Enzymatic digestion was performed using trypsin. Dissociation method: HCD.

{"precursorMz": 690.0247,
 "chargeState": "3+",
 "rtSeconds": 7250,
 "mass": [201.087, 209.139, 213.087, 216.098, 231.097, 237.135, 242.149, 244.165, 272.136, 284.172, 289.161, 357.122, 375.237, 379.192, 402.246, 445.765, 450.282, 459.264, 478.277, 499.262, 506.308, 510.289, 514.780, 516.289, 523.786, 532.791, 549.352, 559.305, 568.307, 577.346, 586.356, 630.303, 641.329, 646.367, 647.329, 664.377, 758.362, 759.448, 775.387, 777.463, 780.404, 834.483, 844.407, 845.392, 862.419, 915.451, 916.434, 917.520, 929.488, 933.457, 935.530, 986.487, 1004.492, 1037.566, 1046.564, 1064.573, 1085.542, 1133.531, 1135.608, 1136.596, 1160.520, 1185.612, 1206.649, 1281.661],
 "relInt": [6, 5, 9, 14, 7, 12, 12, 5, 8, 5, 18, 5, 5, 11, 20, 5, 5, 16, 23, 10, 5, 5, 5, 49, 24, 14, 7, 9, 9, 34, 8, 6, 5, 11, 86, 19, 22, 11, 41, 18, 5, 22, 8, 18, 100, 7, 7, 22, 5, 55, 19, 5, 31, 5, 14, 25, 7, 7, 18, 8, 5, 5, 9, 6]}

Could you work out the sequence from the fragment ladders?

Since the precursor at m/z 690.0247 has charge 3+, its neutral mass is 2067.052 Da.

y series | from C-terminus | start H2O + H+ (19.018):
y2 289.161: +270.143 = a gap consistent with N + R
y3 402.246: +113.085 = L/I
y4 516.289: +114.043 = N
y5 647.329: +131.040 = M
y6 775.387: +128.058 = Q
y7 862.419: +87.032 = S
y8 933.457: +71.038 = A
y9 1004.492: +71.035 = A
y10 1133.531: +129.039 = E
Mass difference, last y ion to MH+: 934.53 = an unresolved gap

From the N-terminus, the b series, with one proton (1.007) as its origin:
b? 242.149: +241.142 = a gap consistent with L/I + Q
b? 478.277: +236.128 = a gap consistent with H + V
b? 577.346: +99.069 = V
b? 664.377: +87.031 = S
b? 777.463: +113.086 = L/I
b? 834.483: +57.020 = G
b? 935.530: +101.047 = T
b? 1064.573: +129.043 = E
b? 1135.608: +71.035 = A
b? 1206.649: +71.041 = A

Putting the steps together: {241.142}{236.128}VSLGTEAASQMNL{270.143}. This is not a full sequence. L stands for leucine or isoleucine, which have the same mass.

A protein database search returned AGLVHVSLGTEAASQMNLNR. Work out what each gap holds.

AGL weighs 241.143, for the gap of 241.142.
VH weighs 236.127, for the gap of 236.128.
NR weighs 270.144, for the gap of 270.143.
Its calculated mass is 2067.053 Da, and the precursor gives 2067.052.

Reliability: secure, 99%
Fragment matches: y7 862.419 | y5 647.329 | y8 933.457 | y4 516.289 | y6 775.387 | b6 577.346 | y9 1004.492 | b11 1064.573 | b11-H2O²⁺ 523.786 | b5 478.277 | y6-NH3 758.362 | b9 834.483 | b10-H2O 917.520 | y3 402.246 | b7 664.377 | b10 935.530 | b12 1135.608 | y2 289.161 | b8 777.463 | y7-NH3 845.392 | b10-H2O²⁺ 459.264 | SQ internal 216.098 | b11²⁺ 532.791 | b11-H2O 1046.564 | VH internal 237.135 | b3 242.149 | b8-H2O 759.448 | b7-H2O 646.367 | y4-NH3 499.262 | TE-H2O internal 213.087 | b12-H2O²⁺ 559.305 | b12²⁺ 568.307 | b13 1206.649 | y7-H2O 844.407 | y2-NH3 272.136 | TE internal 231.097 | y8-NH3 916.434 | y8-H2O 915.451 | a6 549.352 | y10 1133.531 | y5-NH3 630.303 | EA internal 201.087 | y9-H2O 986.487 | a5 450.282 | VH-CO internal 209.139